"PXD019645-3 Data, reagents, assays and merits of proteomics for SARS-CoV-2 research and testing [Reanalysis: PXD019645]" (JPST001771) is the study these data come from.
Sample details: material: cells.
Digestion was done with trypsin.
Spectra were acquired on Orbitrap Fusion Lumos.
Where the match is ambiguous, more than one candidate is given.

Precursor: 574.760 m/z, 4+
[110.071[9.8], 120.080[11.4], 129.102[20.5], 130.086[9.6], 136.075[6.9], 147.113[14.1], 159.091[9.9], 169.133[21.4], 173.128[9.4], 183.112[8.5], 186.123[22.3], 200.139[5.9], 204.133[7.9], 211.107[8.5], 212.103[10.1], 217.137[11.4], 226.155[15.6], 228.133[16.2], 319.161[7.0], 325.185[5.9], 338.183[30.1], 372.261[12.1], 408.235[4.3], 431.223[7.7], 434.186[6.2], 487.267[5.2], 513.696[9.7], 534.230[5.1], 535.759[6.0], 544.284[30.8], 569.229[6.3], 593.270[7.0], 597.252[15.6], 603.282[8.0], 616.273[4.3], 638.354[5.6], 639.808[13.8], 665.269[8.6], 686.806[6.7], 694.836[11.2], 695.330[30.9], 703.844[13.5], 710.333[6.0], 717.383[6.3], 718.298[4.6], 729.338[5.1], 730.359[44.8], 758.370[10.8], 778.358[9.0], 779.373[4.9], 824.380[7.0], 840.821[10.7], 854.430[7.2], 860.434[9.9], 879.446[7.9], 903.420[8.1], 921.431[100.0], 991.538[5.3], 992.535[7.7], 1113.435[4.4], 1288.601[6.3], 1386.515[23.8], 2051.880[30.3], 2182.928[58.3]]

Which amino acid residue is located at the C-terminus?
Lysine (K)

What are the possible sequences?
LMDRFDFGEDSEHSEEPKK (confidence 99%)

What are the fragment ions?
- y1, 147.113
- y3, 372.261
- y6, 717.383
- y7, 854.430
- y9(2+), 535.759
- y10(2+), 593.270
- y17, 2051.880
- y18, 2182.928
- b6, 778.358
- y1-H2O, 129.102
- y1-NH3, 130.086
- a2, 217.137
- int. DRFD, 534.230
- immonium H, 110.071
- immonium F, 120.080

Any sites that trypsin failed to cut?
2 in total, after R4 and K18.

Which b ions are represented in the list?
b6.

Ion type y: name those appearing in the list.
y1, y3, y6, y7, y9, y10, y17 and y18.

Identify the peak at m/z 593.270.
m/z 593.270 is y10(2+): the last 10 residues (DSEHSEEPKK), charge 2+.